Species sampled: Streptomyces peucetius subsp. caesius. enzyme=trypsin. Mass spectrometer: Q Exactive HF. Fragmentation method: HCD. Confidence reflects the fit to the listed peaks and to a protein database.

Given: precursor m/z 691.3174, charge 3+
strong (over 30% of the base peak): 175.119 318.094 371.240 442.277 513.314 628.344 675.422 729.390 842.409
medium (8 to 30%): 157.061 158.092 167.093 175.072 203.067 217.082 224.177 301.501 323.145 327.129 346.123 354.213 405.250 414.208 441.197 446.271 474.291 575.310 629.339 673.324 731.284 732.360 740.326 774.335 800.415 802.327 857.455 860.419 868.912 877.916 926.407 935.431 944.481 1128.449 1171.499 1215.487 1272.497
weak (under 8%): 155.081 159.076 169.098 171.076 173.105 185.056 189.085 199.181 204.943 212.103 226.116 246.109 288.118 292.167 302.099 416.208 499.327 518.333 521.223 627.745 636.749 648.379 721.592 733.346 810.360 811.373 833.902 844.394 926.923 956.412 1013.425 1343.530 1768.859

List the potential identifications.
{"SDDAGERAPGGDSGATDAAPVR": "99%"}

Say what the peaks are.
513.31 (y5), 175.12 (y1), 729.39 (y7), 628.34 (y6), 318.09 (b3), 442.28 (y4), 371.24 (y3), 842.41 (y18^2+), 203.07 (b2), 857.46 (y9), 1128.45 (b12), 354.21 (y3-17), 877.92 (y19^2+), 327.13 (internal PGGD), 802.33 (b8), 935.43 (y20^2+), 944.48 (y10), 731.28 (b7), 800.42 (y8), 774.34 (a8), 175.07 (a2), 217.08 (internal TD), 1272.50 (b14), 158.09 (y1-17), 414.21 (internal AGER), 868.91 (y19-18^2+), 441.20 (b9-18^2+), 1215.49 (b13), 1343.53 (b15), 926.92 (y20-17^2+), 636.75 (b14^2+), 627.75 (b14-18^2+), 155.08 (internal PG), 956.41 (b10), 169.10 (internal AP), 1013.43 (b11), 302.10 (internal DDA), 288.12 (internal ATD), 212.10 (internal PGG), 833.90 (y18-17^2+), 185.06 (b2-18), 189.09 (internal TD-28)

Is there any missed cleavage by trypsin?
1 found, after R7.

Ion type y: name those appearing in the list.
y1, y3, y4, y5, y6, y7, y8, y9, y10, y18, y19 and y20.

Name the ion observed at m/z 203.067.
Peak m/z 203.067 -> b2: the first 2 residues (SD), charge 1+.

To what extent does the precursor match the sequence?
m/z (calc) = 691.3140; error = +4.9 ppm.